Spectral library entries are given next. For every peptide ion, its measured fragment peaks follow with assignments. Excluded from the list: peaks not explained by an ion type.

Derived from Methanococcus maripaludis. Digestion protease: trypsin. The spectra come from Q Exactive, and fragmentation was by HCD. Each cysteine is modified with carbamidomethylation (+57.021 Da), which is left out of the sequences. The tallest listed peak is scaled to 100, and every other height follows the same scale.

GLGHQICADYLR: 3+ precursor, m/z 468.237
101.072,28 = immonium Q
110.072,43 = immonium H
133.044,33 = immonium C(cam)
136.076,20 = immonium Y
143.118,100 = a2
158.093,9 = y1-NH3
167.093,14 = int(GH-CO)
171.113,11 = b2
175.120,70 = y1
195.088,42 = int(GH)
271.177,10 = y2-NH3
288.204,24 = y2
323.147,27 = int(GHQ)
436.231,14 = int(LGHQ)
451.268,91 = y3
493.253,21 = b5
549.269,10 = y4-NH3
566.295,72 = y4
606.338,19 = b6
637.332,61 = y5
797.362,23 = y6
910.447,11 = y7
1038.505,13 = y8
Estimated probability: 99%

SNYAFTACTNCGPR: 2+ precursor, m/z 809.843
120.081,12 = immonium F
136.076,28 = immonium Y
174.088,4 = a2
175.120,10 = y1
185.056,8 = b2-NH3
202.083,79 = b2
207.113,5 = int(YA-CO)
235.108,10 = int(YA)
249.124,4 = int(FT)
272.172,4 = y2
278.114,5 = int(NY)
329.196,8 = y3
337.152,6 = a3
347.136,4 = b3-H2O
348.120,6 = b3-NH3
349.151,5 = int(NYA)
365.147,57 = b3
408.190,4 = a4
418.173,6 = b4-H2O
419.157,11 = b4-NH3
436.184,18 = b4
489.226,6 = y4
583.250,6 = b5
603.269,9 = y5
704.315,20 = y6
864.347,58 = y7
935.384,65 = y8
1018.426,3 = y9-H2O
1036.432,100 = y9
1165.489,7 = y10-H2O
1183.501,83 = y10
1236.530,4 = y11-H2O
1254.538,42 = y11
1417.600,6 = y12
Estimated probability: 99%

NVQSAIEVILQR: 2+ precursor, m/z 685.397
101.072,11 = immonium Q
112.088,15 = immonium R-NH3
157.109,14 = y1-H2O
158.093,14 = y1-NH3
175.120,100 = y1
186.124,27 = a2
214.119,11 = b2
411.204,8 = b4-H2O
416.262,7 = y3
569.835,8 = y10-H2O++
757.458,12 = y6
870.542,17 = y7
941.578,7 = y8
1028.613,24 = y9
1156.674,13 = y10
Estimated probability: 99%

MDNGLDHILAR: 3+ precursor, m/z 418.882
104.054,100 = immonium M
110.072,26 = immonium H
158.093,10 = y1-NH3
175.119,54 = y1
219.080,9 = a2
246.156,13 = y2
247.075,12 = b2
287.098,18 = int(DNG)
305.197,15 = y5++
359.241,39 = y3
362.708,13 = y6++
447.763,22 = y8++
472.325,38 = y4
496.270,12 = y9-NH3++
504.784,12 = y9++
553.784,23 = y10-NH3++
562.298,19 = y10++
609.385,32 = y5
724.413,31 = y6
894.518,10 = y8
Estimated probability: 99%

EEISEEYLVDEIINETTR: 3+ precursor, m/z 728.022
175.119,14 = y1
187.108,4 = int(VD-CO)
199.072,6 = int(SE-H2O)
215.103,9 = int(VD)
217.083,13 = int(SE)
228.135,5 = int(IN)
231.098,9 = a2
241.082,10 = b2-H2O
245.077,18 = int(DE)
259.093,20 = b2
276.168,8 = y2
293.115,6 = int(EY)
328.115,6 = int(SEE-H2O)
328.187,4 = int(LVD)
344.146,7 = int(VDE)
346.125,16 = int(SEE)
354.167,6 = b3-H2O
358.161,5 = int(DEI)
372.177,5 = b3
377.216,17 = y3
406.198,4 = int(EYL)
422.157,7 = int(EEY)
441.200,7 = b4-H2O
457.230,4 = int(LVDE)
459.209,6 = b4
488.248,4 = y4-H2O
506.259,13 = y4
509.189,7 = int(SEEY)
570.241,6 = b5-H2O
588.251,4 = b5
602.286,5 = y5-H2O
603.271,6 = y5-NH3
620.301,77 = y5
699.284,14 = b6-H2O
716.362,5 = y6-NH3
717.295,13 = b6
733.385,100 = y6
846.471,29 = y7
862.345,13 = b7-H2O
880.358,20 = b7
957.500,5 = y8-H2O
975.517,22 = y8
993.441,11 = b8
1072.530,4 = y9-H2O
1073.511,5 = y9-NH3
1090.539,58 = y9
1189.609,21 = y10
Estimated probability: 99%